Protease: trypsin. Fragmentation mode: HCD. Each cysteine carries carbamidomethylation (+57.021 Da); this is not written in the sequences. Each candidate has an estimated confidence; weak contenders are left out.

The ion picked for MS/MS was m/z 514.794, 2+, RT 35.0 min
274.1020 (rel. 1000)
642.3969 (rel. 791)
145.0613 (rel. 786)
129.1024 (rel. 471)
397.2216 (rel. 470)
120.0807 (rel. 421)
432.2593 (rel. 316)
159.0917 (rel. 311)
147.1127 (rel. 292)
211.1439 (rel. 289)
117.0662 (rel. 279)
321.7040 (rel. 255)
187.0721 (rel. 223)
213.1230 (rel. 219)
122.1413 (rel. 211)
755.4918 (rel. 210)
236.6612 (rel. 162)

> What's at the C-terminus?
K, that is, lysine.

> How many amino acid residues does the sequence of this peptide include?
Its length is 9 residues.

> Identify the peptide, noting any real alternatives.
SGEIPLWVK
Assignment confidence: 99%

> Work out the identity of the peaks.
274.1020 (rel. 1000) b3
642.3969 (rel. 791) y5
145.0613 (rel. 786) b2
129.1024 (rel. 471) y1-H2O
397.2216 (rel. 470) int. PLW
120.0807 (rel. 421) ?
432.2593 (rel. 316) y3
159.0917 (rel. 311) imm. W
147.1127 (rel. 292) y1
211.1439 (rel. 289) int. IP
117.0662 (rel. 279) a2
321.7040 (rel. 255) y5++
187.0721 (rel. 223) int. GE
213.1230 (rel. 219) ?
122.1413 (rel. 211) ?
755.4918 (rel. 210) y6
236.6612 (rel. 162) ?